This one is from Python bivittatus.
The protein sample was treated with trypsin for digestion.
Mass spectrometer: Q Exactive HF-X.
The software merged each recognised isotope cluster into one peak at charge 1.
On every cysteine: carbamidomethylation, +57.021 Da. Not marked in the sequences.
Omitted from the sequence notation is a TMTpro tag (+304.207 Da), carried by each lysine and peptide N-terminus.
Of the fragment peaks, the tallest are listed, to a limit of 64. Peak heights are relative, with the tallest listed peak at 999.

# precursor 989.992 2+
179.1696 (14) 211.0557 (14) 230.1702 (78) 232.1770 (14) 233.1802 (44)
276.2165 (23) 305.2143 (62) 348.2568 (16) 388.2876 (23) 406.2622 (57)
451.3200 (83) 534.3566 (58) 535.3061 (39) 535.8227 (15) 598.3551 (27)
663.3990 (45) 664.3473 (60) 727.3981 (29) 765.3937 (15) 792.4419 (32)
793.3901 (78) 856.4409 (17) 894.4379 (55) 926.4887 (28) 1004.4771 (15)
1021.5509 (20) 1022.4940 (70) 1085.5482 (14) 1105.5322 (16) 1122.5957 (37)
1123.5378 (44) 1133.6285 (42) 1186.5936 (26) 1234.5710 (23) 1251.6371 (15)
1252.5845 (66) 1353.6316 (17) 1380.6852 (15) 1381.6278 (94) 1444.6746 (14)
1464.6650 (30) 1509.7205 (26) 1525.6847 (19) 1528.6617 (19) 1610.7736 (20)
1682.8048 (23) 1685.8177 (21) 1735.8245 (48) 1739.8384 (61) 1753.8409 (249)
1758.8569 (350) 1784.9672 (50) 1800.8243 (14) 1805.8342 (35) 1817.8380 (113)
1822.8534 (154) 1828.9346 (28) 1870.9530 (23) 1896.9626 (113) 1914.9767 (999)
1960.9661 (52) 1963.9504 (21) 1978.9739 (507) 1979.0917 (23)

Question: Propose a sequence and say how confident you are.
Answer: TEEETQTEEM(ox)K
Estimated confidence: 99%
Could also be: -

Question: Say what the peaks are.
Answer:
* 451.3200 = y1
* 598.3551 = y2
* 727.3981 = y3
* 856.4409 = y4
* 1085.5482 = y6
* 1186.5936 = y7
* 1444.6746 = y9
* 406.2622 = b1
* 535.3061 = b2
* 664.3473 = b3
* 793.3901 = b4
* 894.4379 = b5
* 1022.4940 = b6
* 1123.5378 = b7
* 1252.5845 = b8
* 1381.6278 = b9
* 1528.6617 = b10
* 534.3566 = y2-CH4SO
* 663.3990 = y3-CH4SO
* 792.4419 = y4-CH4SO
* 1021.5509 = y6-CH4SO
* 1122.5957 = y7-CH4SO
* 1251.6371 = y8-CH4SO
* 1380.6852 = y9-CH4SO
* 1509.7205 = y10-CH4SO
* 1004.4771 = b6-H2O
* 1105.5322 = b7-H2O
* 1234.5710 = b8-H2O
* 1464.6650 = b10-CH4SO
* 765.3937 = a4
* 1353.6316 = a9
* 1978.9739 = parent
* 305.2143 = intact tag

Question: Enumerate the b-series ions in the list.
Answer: b1, b2, b3, b4, b5, b6, b7, b8, b9 and b10.

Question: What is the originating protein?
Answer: A-kinase anchor protein 12 isoform X1 (AKAP12, A0A9F3QTQ0), residues 139 to 149.